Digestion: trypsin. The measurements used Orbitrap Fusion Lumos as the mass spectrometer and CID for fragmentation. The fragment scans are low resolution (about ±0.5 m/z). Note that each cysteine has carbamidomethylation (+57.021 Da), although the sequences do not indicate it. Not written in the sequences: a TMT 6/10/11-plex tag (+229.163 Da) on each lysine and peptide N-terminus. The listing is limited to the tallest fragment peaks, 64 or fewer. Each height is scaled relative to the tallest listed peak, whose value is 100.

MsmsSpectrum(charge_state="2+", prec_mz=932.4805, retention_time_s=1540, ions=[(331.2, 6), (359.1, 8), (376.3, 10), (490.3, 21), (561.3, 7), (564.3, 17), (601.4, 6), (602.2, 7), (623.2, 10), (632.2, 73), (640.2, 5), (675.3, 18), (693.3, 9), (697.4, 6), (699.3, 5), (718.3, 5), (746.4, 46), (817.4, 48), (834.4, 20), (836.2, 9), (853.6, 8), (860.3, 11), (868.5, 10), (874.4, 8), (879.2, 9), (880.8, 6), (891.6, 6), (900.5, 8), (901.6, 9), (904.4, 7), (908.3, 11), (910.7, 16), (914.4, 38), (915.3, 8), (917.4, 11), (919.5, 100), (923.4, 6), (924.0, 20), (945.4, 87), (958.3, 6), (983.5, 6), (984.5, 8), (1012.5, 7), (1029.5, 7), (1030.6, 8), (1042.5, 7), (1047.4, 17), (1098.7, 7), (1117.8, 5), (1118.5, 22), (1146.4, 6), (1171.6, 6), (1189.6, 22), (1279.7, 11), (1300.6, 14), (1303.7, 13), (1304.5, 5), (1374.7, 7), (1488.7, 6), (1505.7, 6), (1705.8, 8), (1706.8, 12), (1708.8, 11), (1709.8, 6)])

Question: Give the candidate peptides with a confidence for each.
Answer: EMANAAQPEESTK
Confidence in the match: 0.99
Other possibilities: -

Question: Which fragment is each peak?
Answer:
331.2 → a1
359.1 → b1
376.3 → y1
490.3 → b2
561.3 → b3
564.3 → y3
675.3 → b4
693.3 → y4
718.3 → a5
746.4 → b5
817.4 → b6
901.6 → y6-H2O
917.4 → a7
919.5 → y6
923.4 → precursor-H2O²⁺
945.4 → b7
1029.5 → y7-H2O
1030.6 → y7-NH3
1042.5 → b8
1047.4 → y7
1118.5 → y8
1189.6 → y9
1300.6 → b10
1303.7 → y10
1304.5 → y10+i
1374.7 → y11
1505.7 → y12

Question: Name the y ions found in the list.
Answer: y1, y3, y4, y6, y7, y8, y9, y10, y11 and y12.

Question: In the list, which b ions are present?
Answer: b1, b2, b3, b4, b5, b6, b7, b8 and b10.